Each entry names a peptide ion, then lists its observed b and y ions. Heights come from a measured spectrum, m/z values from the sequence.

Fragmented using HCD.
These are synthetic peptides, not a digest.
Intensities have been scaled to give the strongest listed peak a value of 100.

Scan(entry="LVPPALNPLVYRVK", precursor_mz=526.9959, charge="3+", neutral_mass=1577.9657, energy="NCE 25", ions={213.160: (16.7, "b2"), 565.346: (8.3, "y4"), 635.388: (16.7, "y11^2"), 664.414: (13.9, "y5"), 683.914: (100.0, "y12^2")})

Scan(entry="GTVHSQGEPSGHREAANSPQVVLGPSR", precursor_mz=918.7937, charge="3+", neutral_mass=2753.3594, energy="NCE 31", ions={175.119: (2.8, "y1"), 395.204: (35.2, "b4"), 416.225: (5.6, "y4"), 476.782: (2.8, "y9^2"), 482.236: (19.7, "b5"), 529.309: (5.6, "y5"), 610.294: (14.1, "b6"), 628.378: (5.6, "y6"), 667.316: (2.8, "b7"), 727.446: (2.8, "y7"), 765.856: (1.4, "b15^2"), 790.929: (5.6, "y15^2"), 796.358: (25.3, "b8"), 801.374: (2.8, "b16^2"), 858.396: (7.0, "b17^2"), 859.458: (5.6, "y16^2"), 887.969: (2.8, "y17^2"), 893.411: (5.6, "b9"), 901.912: (7.0, "b18^2"), 952.557: (15.5, "y9"), 980.011: (94.4, "y19^2"), 1039.589: (2.8, "y10"), 1044.533: (11.3, "y20^2"), 1073.043: (54.9, "y21^2"), 1113.536: (2.8, "b22^2"), 1137.073: (38.0, "y22^2"), 1153.632: (5.6, "y11"), 1180.589: (100.0, "y23^2"), 1249.118: (19.7, "y24^2"), 1295.707: (5.6, "y13"), 1424.749: (2.8, "y14")})

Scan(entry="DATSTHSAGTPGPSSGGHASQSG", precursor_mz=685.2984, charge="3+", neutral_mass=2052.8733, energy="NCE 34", ions={163.071: (33.0, "y2"), 187.071: (16.0, "b2"), 288.119: (7.0, "b3"), 291.130: (6.0, "y3"), 378.162: (6.0, "y4"), 449.199: (7.0, "y5"), 465.202: (5.0, "b10^2"), 476.199: (1.0, "b5"), 486.212: (61.0, "y11^2"), 513.728: (3.0, "b11^2"), 514.723: (5.0, "y12^2"), 542.239: (4.0, "b12^2"), 563.250: (100.0, "y13^2"), 586.258: (8.0, "y6"), 613.258: (16.0, "b6"), 613.773: (1.0, "y14^2"), 634.281: (2.0, "b14^2"), 642.284: (6.0, "y15^2"), 643.279: (7.0, "y7"), 700.290: (36.0, "b7"), 721.319: (1.0, "y17^2"), 771.327: (17.0, "b8"), 787.333: (23.0, "y9"), 789.848: (2.0, "y18^2"), 803.348: (4.0, "b18^2"), 828.348: (26.0, "b9"), 838.867: (2.0, "b19^2"), 840.372: (2.0, "y19^2"), 874.365: (21.0, "y10"), 882.383: (4.0, "b20^2"), 883.888: (2.0, "y20^2"), 929.396: (54.0, "b10"), 934.412: (2.0, "y21^2"), 946.412: (4.0, "b21^2"), 971.418: (24.0, "y11"), 1028.439: (22.0, "y12"), 1083.470: (20.0, "b12"), 1125.492: (10.0, "y13")})

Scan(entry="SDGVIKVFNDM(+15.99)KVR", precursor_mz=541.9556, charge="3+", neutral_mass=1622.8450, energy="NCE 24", ions={175.119: (9.0, "y1"), 203.066: (60.7, "b2"), 260.088: (34.8, "b3"), 274.187: (5.6, "y2"), 275.163: (42.7, "y4^2"), 332.676: (7.9, "y5^2"), 359.156: (30.3, "b4"), 389.697: (4.5, "y6^2"), 402.282: (6.7, "y3"), 463.232: (9.0, "y7^2"), 472.240: (6.7, "b5"), 480.761: (2.2, "b9^2"), 512.766: (16.9, "y8^2"), 549.318: (3.4, "y4"), 576.813: (42.7, "y9^2"), 600.335: (3.4, "b6"), 633.355: (100.0, "y10^2"), 664.345: (4.5, "y5"), 682.890: (10.1, "y11^2"), 699.404: (3.4, "b7"), 711.400: (92.1, "y12^2"), 725.374: (2.2, "b13^2"), 768.914: (15.7, "y13^2"), 778.388: (3.4, "y6"), 846.472: (1.1, "b8"), 925.456: (3.4, "y7"), 960.515: (1.1, "b9"), 1075.542: (5.6, "b10")})

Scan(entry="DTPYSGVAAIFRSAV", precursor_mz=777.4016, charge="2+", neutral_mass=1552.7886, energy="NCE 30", ions={189.123: (2.0, "y2"), 217.082: (9.0, "b2"), 276.155: (1.0, "y3"), 314.135: (6.0, "b3"), 432.257: (15.0, "y4"), 477.198: (6.0, "b4"), 564.230: (5.0, "b5"), 579.325: (39.0, "y5"), 620.838: (1.0, "y12^2"), 621.251: (4.0, "b6"), 669.364: (90.0, "y13^2"), 692.409: (31.0, "y6"), 719.888: (2.0, "y14^2"), 720.320: (7.0, "b7"), 763.446: (50.0, "y7"), 791.357: (4.0, "b8"), 834.483: (100.0, "y8"), 862.394: (5.0, "b9"), 933.552: (20.0, "y9"), 975.478: (2.0, "b10"), 990.573: (54.0, "y10"), 1077.605: (77.0, "y11"), 1240.668: (20.0, "y12"), 1278.648: (2.0, "b12"), 1337.721: (16.0, "y13")})